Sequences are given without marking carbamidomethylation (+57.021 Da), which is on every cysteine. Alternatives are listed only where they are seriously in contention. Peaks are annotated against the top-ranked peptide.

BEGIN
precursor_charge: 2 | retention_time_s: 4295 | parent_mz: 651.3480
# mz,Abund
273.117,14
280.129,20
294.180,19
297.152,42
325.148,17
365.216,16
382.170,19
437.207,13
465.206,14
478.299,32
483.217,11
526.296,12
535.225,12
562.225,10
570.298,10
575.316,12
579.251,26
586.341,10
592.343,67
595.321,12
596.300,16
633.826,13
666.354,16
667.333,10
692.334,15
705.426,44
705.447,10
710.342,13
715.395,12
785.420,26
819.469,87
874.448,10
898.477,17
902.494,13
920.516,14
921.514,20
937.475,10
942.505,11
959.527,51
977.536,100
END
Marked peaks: 294.18 -> y2 | 365.22 -> y3 | 478.30 -> y4 | 592.34 -> y5 | 705.43 -> y6 | 819.47 -> y7 | 920.52 -> y8 | 977.54 -> y9 | 325.15 -> b3 | 382.17 -> b4 | 483.22 -> b5 | 710.34 -> b7 | 937.48 -> b9 | 575.32 -> y5-NH3 | 959.53 -> y9-H2O | 465.21 -> b5-H2O | 579.25 -> b6-H2O | 692.33 -> b7-H2O | 297.15 -> a3 | 273.12 -> int. GTN
What it could be: {"(pyro)-QNVGTNLNLAFK": "99%"}
Elemental formula: C58H92N16O18 | Calculated mass: 1300.6776 Da | Backbone bonds with an ion: 8 of 11 | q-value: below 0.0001 | Observed mass: 1300.681 Da | Residues whose order the peaks leave open: Q1-V3, F11-K12

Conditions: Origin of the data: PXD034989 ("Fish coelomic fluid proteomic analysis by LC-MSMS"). Cleavage enzyme: trypsin. MS instrument: timsTOF Pro.